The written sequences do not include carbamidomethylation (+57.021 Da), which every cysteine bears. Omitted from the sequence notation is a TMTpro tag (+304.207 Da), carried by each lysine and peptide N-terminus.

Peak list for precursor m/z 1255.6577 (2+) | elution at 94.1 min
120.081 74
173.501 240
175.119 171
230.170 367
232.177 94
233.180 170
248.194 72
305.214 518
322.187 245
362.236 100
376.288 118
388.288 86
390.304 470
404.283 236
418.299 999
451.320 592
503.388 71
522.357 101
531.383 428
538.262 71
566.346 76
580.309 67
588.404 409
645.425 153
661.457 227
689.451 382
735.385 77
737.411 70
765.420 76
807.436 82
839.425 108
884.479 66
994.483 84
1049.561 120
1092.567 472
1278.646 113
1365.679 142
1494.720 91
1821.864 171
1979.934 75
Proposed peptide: LLGTPTEESWPGVTSISEFR
Assignment confidence: 99%
Bond coverage: 12 of 19; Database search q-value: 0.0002; Protein: Cyclin-dependent kinase 18 (Cdk18, O35832); Species: Rattus norvegicus; Measured neutral mass: 2509.301 Da; Order not shown by the fragments: P5-E7, P11-V13, T14-I16, S17-E18
Labelled peaks:
ion	m/z
imm F	120.08
y1	175.12
intact tag	305.21
y2	322.19
a1	390.30
b1	418.30
a2	503.39
b2	531.38
y4	538.26
b3	588.40
a4	661.46
b4	689.45
y7	839.43
y10	1092.57
y11	1278.65
y12	1365.68
y13	1494.72
y16	1821.86
y18	1979.93

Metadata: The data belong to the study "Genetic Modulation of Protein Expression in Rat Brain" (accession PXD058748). Sample: Rattus norvegicus. Digestion: trypsin. Fragment spectra were generated by HCD and measured on Orbitrap Fusion.